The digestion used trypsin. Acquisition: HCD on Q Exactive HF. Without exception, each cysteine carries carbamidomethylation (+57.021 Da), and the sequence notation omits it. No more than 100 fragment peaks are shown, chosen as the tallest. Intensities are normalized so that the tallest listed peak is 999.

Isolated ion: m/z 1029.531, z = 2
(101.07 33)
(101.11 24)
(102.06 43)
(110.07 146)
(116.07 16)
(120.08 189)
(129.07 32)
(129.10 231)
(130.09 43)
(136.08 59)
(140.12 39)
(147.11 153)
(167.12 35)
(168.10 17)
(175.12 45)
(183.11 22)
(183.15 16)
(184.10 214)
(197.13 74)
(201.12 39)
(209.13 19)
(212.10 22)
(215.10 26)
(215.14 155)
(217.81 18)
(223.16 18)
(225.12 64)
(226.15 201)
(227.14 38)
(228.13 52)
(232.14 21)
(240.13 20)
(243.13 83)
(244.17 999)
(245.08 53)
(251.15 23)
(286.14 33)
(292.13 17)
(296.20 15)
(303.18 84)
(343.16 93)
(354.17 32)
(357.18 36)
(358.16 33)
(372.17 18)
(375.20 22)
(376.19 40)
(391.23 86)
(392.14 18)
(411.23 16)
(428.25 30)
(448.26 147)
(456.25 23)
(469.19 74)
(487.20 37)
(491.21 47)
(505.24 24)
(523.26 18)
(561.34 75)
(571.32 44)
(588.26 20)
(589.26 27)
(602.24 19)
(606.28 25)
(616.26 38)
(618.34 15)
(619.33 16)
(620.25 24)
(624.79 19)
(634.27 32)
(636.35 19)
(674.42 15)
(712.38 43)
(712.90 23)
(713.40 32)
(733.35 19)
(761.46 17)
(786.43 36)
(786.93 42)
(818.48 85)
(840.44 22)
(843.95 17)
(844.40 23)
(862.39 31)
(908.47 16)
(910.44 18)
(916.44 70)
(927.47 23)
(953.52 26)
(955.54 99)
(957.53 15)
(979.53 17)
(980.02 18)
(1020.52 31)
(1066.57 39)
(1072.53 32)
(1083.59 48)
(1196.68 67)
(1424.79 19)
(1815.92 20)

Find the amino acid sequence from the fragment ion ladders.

With m/z 1029.531 and charge 2+, the precursor has a neutral mass of 2057.047 Da.

y ions read from the C-terminal end; the starting point is water plus a proton (19.018):
y1 147.11: +128.09 = K
y2 244.17: +97.06 = P
y3 391.23: +147.06 = F
y4 448.26: +57.03 = G
y5 561.34: +113.08 = L/I
y6 674.42: +113.08 = L/I
y7 761.46: +87.04 = S
y8 818.48: +57.02 = G
y9 955.54: +137.06 = H
y10 1083.59: +128.05 = Q
y11 1196.68: +113.09 = L/I
y 1424.79: +228.11 = tentatively D + L/I, or E + V, or M + P, order unknown
y 1815.92: +391.13 = a stretch that the mass alone does not identify
Beyond the last y ion, up to the whole peptide (MH+): 242.13 = tentatively E + L/I, or K + N, order unknown

b series read N-terminus first; origin at a proton (1.007):
b2 243.13: +242.12 = tentatively E + L/I, or K + N, order unknown
b3 372.17: +129.04 = E
b4 487.20: +115.03 = D
b5 634.27: +147.07 = F
b 862.39: +228.12 = tentatively D + L/I, or E + V, order unknown

Combined: <gap 242.12>EDF<gap 228.12>LQHGSLLGFPK. These steps give only the mass of each gap. Read L as L or I.

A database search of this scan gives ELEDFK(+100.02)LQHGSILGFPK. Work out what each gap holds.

EL accounts for the 242.12 gap (calc. 242.127).
K(+100.02) accounts for the 228.12 gap (calc. 228.111).
The whole peptide comes to 2057.047 Da, against 2057.047 measured.

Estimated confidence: 99%
Explained peaks:
- y1, 147.11
- y2, 244.17
- y3, 391.23
- y4, 448.26
- y5, 561.34
- y6, 674.42
- y7, 761.46
- y8, 818.48
- y9, 955.54
- y10, 1083.59
- y11, 1196.68
- y12, 1424.79
- y12^2, 712.90
- y13^2, 786.43
- y14^2, 843.95
- y15, 1815.92
- y15^2, 908.47
- b2, 243.13
- b3, 372.17
- b4, 487.20
- b5, 634.27
- b6, 862.39
- y1-18, 129.10
- y1-17, 130.09
- y2-18, 226.15
- y2-17, 227.14
- y10-17, 1066.57
- b2-18, 225.12
- b3-18, 354.17
- b4-18, 469.19
- b5-18, 616.26
- a1, 102.06
- a2, 215.14
- a5, 606.28
- precursor-18^2, 1020.52
- SI-18 internal, 183.11
- SI internal, 201.12
- ED internal, 245.08
- LED internal, 358.16
- FK(+100.02) internal, 376.19
- EDF internal, 392.14
- DFK(+100.02) internal, 491.21
- Q immonium, 101.07
- K immonium, 101.11
- H immonium, 110.07
- F immonium, 120.08
- y12^2+i, 713.40
- y13^2+i, 786.93